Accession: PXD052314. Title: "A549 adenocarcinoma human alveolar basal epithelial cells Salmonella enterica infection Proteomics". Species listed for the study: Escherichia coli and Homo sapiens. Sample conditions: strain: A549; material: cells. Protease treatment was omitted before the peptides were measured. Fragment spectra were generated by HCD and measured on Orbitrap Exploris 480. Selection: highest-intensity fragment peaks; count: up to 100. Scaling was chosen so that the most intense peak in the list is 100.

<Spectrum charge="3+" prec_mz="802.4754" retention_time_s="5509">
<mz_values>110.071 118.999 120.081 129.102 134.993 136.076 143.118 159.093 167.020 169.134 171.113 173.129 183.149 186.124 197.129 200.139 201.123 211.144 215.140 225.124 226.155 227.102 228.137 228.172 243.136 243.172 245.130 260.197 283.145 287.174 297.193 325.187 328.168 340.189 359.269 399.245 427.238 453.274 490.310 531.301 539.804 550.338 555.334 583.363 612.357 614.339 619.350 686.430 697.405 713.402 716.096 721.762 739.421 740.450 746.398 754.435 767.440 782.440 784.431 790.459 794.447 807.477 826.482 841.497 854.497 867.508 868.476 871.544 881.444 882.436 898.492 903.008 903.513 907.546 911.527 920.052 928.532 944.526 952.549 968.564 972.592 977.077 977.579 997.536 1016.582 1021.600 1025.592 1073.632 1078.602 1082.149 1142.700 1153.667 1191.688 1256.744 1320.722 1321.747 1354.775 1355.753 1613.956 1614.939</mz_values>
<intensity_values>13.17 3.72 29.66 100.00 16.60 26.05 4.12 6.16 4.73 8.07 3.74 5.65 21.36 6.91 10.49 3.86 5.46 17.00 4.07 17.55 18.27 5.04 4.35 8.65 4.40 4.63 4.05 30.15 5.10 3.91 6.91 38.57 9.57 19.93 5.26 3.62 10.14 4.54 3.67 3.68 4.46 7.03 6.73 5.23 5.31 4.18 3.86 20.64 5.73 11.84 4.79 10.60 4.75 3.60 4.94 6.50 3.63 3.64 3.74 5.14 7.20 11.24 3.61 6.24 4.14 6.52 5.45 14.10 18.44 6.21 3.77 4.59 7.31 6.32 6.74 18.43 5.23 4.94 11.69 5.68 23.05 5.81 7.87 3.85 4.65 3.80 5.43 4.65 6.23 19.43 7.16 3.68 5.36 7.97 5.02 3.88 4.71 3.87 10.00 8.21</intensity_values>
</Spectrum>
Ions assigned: 120.081 [immonium F] | 215.140 [a2] | 225.124 [b2-18] | 243.136 [b2] | 243.172 [y2-17] | 260.197 [y2] | 287.174 [int. TGK] | 325.187 [int. PLN] | 328.168 [int. PVM] | 340.189 [b3] | 359.269 [y3] | 399.245 [y7-17^2] | 427.238 [int. PVMV] | 453.274 [b4] | 490.310 [y4] | 550.338 [int. PLNPK] | 555.334 [int. PVMVK] | 583.363 [int. PKPFL] | 686.430 [y6] | 697.405 [int. PKPFLN] | 721.762 [y20^3] | 807.477 [y15^2] | 871.544 [y8] | 911.527 [y17-17^2] | 920.052 [y17^2] | 968.564 [y18-17^2] | 972.592 [y9] | 977.077 [y18^2] | 977.579 [y18^2 M+1] | 1073.632 [y20-17^2] | 1082.149 [y20^2] | 1142.700 [y11] | 1256.744 [y12] | 1320.722 [b12] | 1613.956 [y15]
Ranked matches:
#1 (ac)-SLPLNPKPFLNGLTGKPVMVKL: 0.90
Mods: acetylation on the N-terminus | Monoisotopic mass: 2404.3916 Da | From protein: Small nuclear ribonucleoprotein F (SNRPF, P62306) | Residues: 2-23 | Neutral mass: 2404.404 Da | Order not fixed by the main ion series: S1-L2, P6-K7, P8-L10, G15-K16, P17-V18, K21-L22